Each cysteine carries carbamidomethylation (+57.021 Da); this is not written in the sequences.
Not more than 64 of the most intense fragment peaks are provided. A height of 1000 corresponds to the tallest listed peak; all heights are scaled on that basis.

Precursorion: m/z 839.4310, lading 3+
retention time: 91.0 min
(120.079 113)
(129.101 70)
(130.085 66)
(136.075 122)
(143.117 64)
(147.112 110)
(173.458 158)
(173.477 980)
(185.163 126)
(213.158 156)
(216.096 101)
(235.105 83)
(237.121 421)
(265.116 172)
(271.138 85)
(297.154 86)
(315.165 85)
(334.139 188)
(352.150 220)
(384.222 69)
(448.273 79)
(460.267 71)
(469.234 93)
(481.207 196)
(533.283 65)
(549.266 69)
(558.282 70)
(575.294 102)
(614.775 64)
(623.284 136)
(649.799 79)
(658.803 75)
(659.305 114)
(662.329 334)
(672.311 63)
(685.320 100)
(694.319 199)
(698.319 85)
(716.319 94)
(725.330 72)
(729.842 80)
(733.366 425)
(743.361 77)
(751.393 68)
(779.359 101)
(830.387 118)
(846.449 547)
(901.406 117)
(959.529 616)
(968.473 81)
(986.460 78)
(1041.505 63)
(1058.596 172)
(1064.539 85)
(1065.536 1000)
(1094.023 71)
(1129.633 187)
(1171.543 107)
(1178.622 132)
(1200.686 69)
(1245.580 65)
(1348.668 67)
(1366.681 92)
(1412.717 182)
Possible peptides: {"GGTVTAANASGVSDGAAAVIIASEDALK": "99%"}
PTMs: none
Molecular formula: C105H178N30O41
Theoretical neutral mass: 2515.2766 Da
Bond coverage: 14 of 27
Residues the ladder does not order: G1-T3, T5-A7, N8-A9, G11-A16, E24-L27
Annotation: {"129.101": "y1-H2O+", "130.085": "y1-NH3+", "147.112": "y1+", "216.096": "b3+", "271.138": "internal GAAA", "297.154": "b4-H2O+", "315.165": "b4+", "469.234": "b6-H2O+", "558.282": "b7+", "575.294": "y5+", "662.329": "y6+", "733.366": "y7+", "743.361": "b9+", "830.387": "b10+", "846.449": "y8+", "959.529": "y9+", "968.473": "b12-H2O+", "1058.596": "y10+", "1129.633": "y11+", "1200.686": "y12+"}

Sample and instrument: The material is from Labeo rohita. The digest was prepared with trypsin. Fragmentation was carried out by HCD, with Orbitrap Fusion as the instrument.